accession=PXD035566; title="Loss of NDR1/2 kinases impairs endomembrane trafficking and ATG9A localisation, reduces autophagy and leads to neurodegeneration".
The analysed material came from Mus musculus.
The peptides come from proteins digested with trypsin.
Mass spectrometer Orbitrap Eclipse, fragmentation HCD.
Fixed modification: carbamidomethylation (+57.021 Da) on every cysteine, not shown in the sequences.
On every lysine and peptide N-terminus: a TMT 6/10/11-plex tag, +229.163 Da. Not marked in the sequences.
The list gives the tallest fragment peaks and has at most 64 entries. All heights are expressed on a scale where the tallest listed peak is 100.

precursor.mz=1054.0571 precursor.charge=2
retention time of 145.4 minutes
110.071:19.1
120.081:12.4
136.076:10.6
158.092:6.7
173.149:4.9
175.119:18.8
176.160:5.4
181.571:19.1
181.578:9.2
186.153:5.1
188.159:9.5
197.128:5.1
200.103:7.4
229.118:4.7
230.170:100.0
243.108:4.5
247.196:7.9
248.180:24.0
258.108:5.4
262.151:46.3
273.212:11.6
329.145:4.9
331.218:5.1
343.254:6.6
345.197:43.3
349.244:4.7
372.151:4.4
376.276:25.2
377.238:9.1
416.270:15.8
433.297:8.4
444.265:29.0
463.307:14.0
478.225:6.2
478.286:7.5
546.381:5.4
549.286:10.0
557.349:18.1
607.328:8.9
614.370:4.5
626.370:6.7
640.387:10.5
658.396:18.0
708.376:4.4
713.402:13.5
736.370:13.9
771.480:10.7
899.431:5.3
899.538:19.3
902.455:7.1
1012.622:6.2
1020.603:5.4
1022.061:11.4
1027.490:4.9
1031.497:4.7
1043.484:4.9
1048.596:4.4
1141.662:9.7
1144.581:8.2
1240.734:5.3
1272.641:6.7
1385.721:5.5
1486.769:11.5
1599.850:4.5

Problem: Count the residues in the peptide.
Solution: Its length is 16 residues.

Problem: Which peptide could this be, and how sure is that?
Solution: DVLTLQLEVLM[Oxidation]ETDSR, 99%

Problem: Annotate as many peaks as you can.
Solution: [(175.119, "y1"), (262.151, "y2"), (478.225, "y4"), (345.197, "b1"), (444.265, "b2"), (557.349, "b3"), (658.396, "b4"), (771.480, "b5"), (899.538, "b6"), (1012.622, "b7"), (1141.662, "b8"), (1240.734, "b9"), (158.092, "y1-NH3"), (902.455, "y8-CH4SO"), (1031.497, "y9-CH4SO"), (1144.581, "y10-CH4SO"), (1272.641, "y11-CH4SO"), (1385.721, "y12-CH4SO"), (1486.769, "y13-CH4SO"), (1599.850, "y14-CH4SO"), (640.387, "b4-H2O"), (416.270, "a2"), (1022.061, "precursor-CH4SO++"), (230.170, "intact tag")]

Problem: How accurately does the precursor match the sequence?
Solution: The mass error is -4.0 ppm, as the calculated m/z is 1054.0613.